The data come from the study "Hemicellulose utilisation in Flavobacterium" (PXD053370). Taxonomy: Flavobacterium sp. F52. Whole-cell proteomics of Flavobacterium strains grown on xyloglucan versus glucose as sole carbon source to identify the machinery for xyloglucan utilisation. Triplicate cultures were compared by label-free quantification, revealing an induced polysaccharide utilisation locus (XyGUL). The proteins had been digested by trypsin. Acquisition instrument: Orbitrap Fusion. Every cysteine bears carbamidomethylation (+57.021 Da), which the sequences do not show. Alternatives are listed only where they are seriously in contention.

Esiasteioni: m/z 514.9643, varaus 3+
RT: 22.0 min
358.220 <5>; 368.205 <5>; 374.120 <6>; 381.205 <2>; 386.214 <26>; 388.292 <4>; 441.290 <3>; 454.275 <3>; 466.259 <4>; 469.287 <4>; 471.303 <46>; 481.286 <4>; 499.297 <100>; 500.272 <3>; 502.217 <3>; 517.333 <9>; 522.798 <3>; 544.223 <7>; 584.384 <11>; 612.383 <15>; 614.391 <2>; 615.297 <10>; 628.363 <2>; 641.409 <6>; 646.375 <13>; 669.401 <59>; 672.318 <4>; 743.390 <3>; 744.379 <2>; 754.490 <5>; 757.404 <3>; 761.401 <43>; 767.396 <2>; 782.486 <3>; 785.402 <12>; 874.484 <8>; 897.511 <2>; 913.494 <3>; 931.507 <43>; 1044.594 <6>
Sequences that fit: {"RAASIIGIDEEKIK": "99%"}
Modifications: none
Calculated monoisotopic mass: 1541.8777 Da
Precursor error: -4.3 ppm
Share of listed intensity explained: 89%
Observed mass: 1541.871 Da
Assigned peaks: a4 = 358.220; b4-H2O = 368.205; internal DEE = 374.120; y6^2 = 381.205; b4 = 386.214; y3 = 388.292; y8^2 = 466.259; a5 = 471.303; b5-H2O = 481.286; b5 = 499.297; internal EEKI = 500.272; y4 = 517.333; y9^2 = 522.798; a6 = 584.384; b6 = 612.383; y5-H2O = 628.363; a7 = 641.409; y5 = 646.375; b7 = 669.401; y6-H2O = 743.390; y6-NH3 = 744.379; a8 = 754.490; y6 = 761.401; b8 = 782.486; y7 = 874.484; b9 = 897.511; y8-H2O = 913.494; y8 = 931.507; y9 = 1044.594